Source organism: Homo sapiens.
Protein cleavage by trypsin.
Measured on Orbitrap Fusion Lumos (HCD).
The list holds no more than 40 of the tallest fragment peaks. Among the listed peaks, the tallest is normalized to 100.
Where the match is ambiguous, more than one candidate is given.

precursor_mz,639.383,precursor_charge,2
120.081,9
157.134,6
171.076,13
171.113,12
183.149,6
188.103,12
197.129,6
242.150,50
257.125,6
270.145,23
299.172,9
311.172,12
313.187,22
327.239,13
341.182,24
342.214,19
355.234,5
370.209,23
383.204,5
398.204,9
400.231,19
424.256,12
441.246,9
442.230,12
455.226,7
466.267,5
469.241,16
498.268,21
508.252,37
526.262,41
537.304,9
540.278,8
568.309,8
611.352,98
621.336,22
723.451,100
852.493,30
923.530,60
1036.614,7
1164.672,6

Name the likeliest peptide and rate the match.
IGAIAEPLLPGAR - 99%

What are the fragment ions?
* 171.11 = b_2
* 242.15 = b_3
* 313.19 = int. GAIA
* 327.24 = a_4
* 355.23 = b_4
* 383.20 = y_4-NH3
* 400.23 = y_4
* 537.30 = b_6-H2O
* 723.45 = y_7
* 852.49 = y_8
* 923.53 = y_9
* 1036.61 = y_10
* 1164.67 = y_12

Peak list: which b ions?
b2, b3 and b4.